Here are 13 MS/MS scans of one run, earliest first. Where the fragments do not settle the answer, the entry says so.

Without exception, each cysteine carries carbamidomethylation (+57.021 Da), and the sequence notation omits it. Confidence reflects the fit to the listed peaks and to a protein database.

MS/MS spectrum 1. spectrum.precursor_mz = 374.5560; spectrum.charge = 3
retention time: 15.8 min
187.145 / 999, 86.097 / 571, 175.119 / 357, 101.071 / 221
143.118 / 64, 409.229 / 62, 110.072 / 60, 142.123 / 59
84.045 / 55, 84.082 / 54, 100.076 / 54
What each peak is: no ion series assigned
Candidate: none found
Precursor neutral mass: 1120.646 Da

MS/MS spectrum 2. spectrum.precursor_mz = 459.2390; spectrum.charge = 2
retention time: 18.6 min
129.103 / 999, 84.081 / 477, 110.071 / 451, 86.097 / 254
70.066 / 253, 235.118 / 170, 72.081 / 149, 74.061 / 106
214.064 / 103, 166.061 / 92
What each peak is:
P immonium 70.066
K-NH3 immonium 84.081
L/I immonium 86.097
Candidate: KSSLPDDR (confidence 35%); else none of these (confidence 65%)
Precursor neutral mass: 916.463 Da

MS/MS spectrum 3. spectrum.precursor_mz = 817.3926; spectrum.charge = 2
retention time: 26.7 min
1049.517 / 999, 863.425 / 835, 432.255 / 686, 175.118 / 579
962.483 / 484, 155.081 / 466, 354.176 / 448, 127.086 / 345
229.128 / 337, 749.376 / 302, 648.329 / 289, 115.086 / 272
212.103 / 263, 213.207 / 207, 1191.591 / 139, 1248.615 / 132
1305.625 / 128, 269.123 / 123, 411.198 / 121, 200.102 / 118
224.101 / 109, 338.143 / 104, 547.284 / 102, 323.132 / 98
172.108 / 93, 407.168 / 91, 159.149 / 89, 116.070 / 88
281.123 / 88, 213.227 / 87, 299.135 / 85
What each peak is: no ion series assigned
Candidate: unidentified
Precursor neutral mass: 1632.771 Da

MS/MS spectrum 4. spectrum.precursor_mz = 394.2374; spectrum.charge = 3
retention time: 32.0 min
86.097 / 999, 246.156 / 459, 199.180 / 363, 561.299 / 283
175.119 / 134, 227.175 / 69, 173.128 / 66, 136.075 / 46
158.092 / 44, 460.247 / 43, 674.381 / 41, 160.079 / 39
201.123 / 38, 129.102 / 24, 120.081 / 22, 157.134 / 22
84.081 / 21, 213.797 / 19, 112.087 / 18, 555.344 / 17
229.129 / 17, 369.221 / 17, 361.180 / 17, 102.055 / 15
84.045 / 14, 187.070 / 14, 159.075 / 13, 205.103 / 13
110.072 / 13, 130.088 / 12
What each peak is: no ion series assigned
Candidate: unassigned
Precursor neutral mass: 1179.690 Da

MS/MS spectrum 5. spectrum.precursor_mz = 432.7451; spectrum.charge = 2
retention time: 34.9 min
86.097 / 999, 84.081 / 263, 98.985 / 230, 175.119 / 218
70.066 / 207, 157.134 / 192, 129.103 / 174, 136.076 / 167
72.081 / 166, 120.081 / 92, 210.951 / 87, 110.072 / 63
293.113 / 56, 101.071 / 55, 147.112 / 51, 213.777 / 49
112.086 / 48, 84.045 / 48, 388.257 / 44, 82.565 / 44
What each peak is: no ion series assigned
Candidate: not identified
Precursor neutral mass: 863.476 Da

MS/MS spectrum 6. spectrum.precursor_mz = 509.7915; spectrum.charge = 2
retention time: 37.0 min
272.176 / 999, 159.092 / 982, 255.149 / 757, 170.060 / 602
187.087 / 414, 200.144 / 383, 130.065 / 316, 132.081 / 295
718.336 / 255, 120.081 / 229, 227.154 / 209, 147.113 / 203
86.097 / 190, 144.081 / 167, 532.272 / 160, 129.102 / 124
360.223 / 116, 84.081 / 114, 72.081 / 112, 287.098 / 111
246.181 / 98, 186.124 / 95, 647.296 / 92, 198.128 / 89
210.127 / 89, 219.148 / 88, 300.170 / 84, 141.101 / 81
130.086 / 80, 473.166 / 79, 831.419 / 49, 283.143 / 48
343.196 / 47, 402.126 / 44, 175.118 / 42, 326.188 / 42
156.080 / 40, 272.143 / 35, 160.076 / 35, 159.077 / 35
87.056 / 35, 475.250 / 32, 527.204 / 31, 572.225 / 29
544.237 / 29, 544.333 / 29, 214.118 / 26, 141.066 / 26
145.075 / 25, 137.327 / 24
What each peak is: no ion series assigned
Candidate: none found
Precursor neutral mass: 1017.568 Da
Some peaks fit a peptide that may have been co-isolated: WIADGDNVK, charge 2, m/z 509.25; its peaks: y1+ 147.113, y2+ 246.181, b2+ 300.170, y3+ 360.223, y4+ 475.250, y5+ 532.272, y6+ 647.296, y7+ 718.336, y8+ 831.419

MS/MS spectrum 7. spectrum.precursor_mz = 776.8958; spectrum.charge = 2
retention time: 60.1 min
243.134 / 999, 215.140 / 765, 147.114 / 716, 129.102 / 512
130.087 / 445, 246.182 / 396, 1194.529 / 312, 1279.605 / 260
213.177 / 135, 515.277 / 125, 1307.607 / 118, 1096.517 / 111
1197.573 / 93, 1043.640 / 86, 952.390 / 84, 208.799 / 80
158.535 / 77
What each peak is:
y1+ +K 147.114
y2+ +V 246.182
b15+ 1307.607
y1-H2O+ 129.102
y1-NH3+ 130.087
a15+ 1279.605
Candidate: RSHGASPAAGATGDAVK (confidence 60%); else none of these (confidence 40%)
Precursor neutral mass: 1551.777 Da

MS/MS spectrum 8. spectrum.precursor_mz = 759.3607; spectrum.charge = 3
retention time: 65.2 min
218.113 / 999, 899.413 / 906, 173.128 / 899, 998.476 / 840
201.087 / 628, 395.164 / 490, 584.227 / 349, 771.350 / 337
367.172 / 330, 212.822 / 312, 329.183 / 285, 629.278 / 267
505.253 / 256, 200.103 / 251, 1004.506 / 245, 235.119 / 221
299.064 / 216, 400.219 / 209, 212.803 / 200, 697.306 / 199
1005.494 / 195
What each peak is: no ion series assigned
Candidate: not identified
Precursor neutral mass: 2275.060 Da

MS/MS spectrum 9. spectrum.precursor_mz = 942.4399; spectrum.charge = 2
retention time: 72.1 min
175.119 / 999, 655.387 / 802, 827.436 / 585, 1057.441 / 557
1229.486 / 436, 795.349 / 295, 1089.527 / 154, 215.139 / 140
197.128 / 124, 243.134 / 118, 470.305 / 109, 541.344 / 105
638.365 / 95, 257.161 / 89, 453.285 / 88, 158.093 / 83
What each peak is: no ion series assigned
Candidate: none found
Precursor neutral mass: 1882.865 Da

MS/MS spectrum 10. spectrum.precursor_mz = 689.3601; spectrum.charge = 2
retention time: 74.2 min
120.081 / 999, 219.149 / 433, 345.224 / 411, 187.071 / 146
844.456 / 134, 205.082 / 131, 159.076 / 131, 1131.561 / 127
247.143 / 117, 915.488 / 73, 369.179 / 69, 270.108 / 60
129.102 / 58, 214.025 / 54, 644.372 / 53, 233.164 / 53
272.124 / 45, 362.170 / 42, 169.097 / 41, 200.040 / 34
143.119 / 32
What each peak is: no ion series assigned
Candidate: unidentified
Precursor neutral mass: 1376.706 Da

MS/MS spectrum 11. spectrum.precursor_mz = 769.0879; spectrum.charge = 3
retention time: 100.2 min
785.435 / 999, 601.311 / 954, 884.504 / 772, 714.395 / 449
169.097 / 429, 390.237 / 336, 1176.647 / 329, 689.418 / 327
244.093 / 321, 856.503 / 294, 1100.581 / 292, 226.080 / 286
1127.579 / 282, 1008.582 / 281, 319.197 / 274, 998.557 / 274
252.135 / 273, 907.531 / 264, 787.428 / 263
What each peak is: no ion series assigned
Candidate: no peptide assigned
Precursor neutral mass: 2304.242 Da
Some peaks fit a peptide that may have been co-isolated: RMLAELAVNEPATFASLVATAK, charge 3, m/z 768.42; its peaks: y3+ 319.197, y4+ 390.237, b5+ 601.311, y7+ 689.418, b6+ 714.395, b7+ 785.435, b8+ 884.504, y9+ 907.531

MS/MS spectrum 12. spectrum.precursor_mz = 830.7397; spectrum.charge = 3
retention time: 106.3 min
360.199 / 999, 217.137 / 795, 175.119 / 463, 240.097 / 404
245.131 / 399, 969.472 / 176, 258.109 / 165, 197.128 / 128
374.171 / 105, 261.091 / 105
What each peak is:
y1+ +R 175.119
y3+ +GQ 360.199
b2+ +LM 245.131
b3+ +E 374.171
a2+ 217.137
int. EQ-H2O 240.097
int. EQ 258.109
int. ME 261.091
Candidate: LMEQLGFLDDPADRLGMLDGQR (confidence 35%); else none of these (confidence 65%)
Precursor neutral mass: 2489.197 Da

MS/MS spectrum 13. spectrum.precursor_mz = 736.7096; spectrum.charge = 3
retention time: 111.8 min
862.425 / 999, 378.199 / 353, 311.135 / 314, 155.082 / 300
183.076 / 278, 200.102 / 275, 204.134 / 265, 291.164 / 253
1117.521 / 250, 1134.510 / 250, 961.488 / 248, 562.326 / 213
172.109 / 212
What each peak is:
y2+ +GK 204.134
y3+ +S 291.164
b9+ 961.488
Candidate: GISFDVREGETLAIVGESGSGK (confidence 45%); else none of these (confidence 55%)
Precursor neutral mass: 2207.107 Da

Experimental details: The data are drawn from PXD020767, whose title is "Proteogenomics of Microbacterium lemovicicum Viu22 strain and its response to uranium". Sample from Microbacterium sp. LEw-1055. Shotgun proteomics of the bacterium Microbacterium lemovicicum Viu22 exposed to 10 µM uranyl nitrate versus an untreated control, sampled at 30 min, 4 h and 24 h. Proteins were identified against a database derived from the strain's complete genome. Sample details: strain: Viu22. Protease for the digest: trypsin. Measurements were performed with Q Exactive HF as the instrument.